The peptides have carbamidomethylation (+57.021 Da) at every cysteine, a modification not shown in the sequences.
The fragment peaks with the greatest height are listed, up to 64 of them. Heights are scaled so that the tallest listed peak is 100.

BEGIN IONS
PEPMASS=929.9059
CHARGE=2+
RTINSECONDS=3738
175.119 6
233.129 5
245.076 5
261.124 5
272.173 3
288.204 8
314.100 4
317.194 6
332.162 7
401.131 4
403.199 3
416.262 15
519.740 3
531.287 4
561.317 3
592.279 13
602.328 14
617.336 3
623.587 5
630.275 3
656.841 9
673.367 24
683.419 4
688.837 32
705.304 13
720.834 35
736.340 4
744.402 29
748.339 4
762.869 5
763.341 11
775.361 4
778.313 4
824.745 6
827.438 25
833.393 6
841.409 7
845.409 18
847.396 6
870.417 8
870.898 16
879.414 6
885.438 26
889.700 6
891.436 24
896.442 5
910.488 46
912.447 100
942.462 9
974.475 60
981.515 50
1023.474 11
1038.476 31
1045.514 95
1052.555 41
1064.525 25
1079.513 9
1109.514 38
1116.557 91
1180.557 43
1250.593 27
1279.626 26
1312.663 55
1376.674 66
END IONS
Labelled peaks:
- y1, 175.119
- b2, 245.076
- b3-H2O, 314.100
- y3, 317.194
- PYA internal, 332.162
- b4-H2O, 401.131
- PYAA internal, 403.199
- y4, 416.262
- y10++, 519.740
- y5, 531.287
- y6, 602.328
- y7, 673.367
- y14-CH4SO++, 688.837
- y14++, 720.834
- y8, 744.402
- y9-CH4SO, 827.438
- y9, 891.436
- y10-CH4SO, 974.475
- y10, 1038.476
- y11-CH4SO, 1045.514
- y11, 1109.514
- y12-CH4SO, 1116.557
- y12, 1180.557
- y14-CH4SO, 1376.674
Sequence: DESSPYAAM[+15.9949]M[+15.9949]AAADVAAR
Conf.: 0.99
Mods: oxidation on M9 and oxidation on M10
Chemical formula: C75H119N21O30S2
Precursor mass error: +5.3 ppm
Share of listed intensity explained: 52%
Cleavages seen: 13 of 17
Protein: 40s ribosomal protein S14, putative (BN1205_049265, A0A125YXW4)
Taxon: Toxoplasma gondii
Observed mass: 1857.797 Da
Order not fixed by the main ion series: D1-E2, P5-Y6

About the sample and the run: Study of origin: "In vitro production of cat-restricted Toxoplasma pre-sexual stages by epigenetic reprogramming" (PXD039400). The study's record names Homo sapiens and Toxoplasma gondii RH. Sample conditions: strain: RH AP2XII-1 mAID / AP2XI-2 mAID; material: infected human foreskin fibroblast cells; genotype: AP2XII-1 and AP2XI-2 conditional double knockdown (auxin-inducible degron); treatment: indole-3-acetic acid (AP2 depletion); time: 48 h; medium: DMEM with 10% fetal bovine serum. Enzymatic digestion was performed using trypsin. The instrument in this experiment was Q Exactive HF.